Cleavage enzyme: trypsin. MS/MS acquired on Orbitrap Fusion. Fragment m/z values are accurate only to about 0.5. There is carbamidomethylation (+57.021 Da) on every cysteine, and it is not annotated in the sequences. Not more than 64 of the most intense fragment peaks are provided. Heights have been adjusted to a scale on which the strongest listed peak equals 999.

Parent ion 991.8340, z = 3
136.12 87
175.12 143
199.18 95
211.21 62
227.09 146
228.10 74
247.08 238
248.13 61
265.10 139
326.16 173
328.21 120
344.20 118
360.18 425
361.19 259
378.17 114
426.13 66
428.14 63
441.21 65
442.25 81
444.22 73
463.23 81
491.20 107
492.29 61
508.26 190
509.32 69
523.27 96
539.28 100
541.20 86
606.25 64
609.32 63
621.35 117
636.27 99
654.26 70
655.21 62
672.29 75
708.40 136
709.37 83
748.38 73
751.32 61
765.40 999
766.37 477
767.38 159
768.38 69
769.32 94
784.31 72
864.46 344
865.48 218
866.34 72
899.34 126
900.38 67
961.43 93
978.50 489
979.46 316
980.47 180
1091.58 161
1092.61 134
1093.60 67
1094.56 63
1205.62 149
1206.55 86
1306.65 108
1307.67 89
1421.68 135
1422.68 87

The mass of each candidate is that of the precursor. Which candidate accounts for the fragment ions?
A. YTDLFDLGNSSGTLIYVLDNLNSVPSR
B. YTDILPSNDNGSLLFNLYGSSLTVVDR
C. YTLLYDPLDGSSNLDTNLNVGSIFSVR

Answer: C
Ion types: b and y; matched: 3 for A, 5 for B and 20 for C.

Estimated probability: 99%
Assigned peaks:
ion	m/z
immonium Y	136.12
y1	175.12
b2-H2O	247.08
b2	265.10
y3-NH3	344.20
b3-H2O	360.18
y3	361.19
b3	378.17
a4	463.23
b4 or y4-NH3	491.20
y4	508.26
y4 isotope	509.32
y5	621.35
b5-H2O	636.27
b5	654.26
y6	708.40
y7-NH3	748.38
b6-H2O	751.32
y7	765.40
y7 isotope	766.37
b6	769.32
y8	864.46
y8 isotope	865.48
b8-H2O or y9-NH3	961.43
y9	978.50
y10	1091.58
y10 isotope	1092.61
y11	1205.62
y11 isotope	1206.55
y12	1306.65
y12 isotope	1307.67
y13	1421.68
y13 isotope	1422.68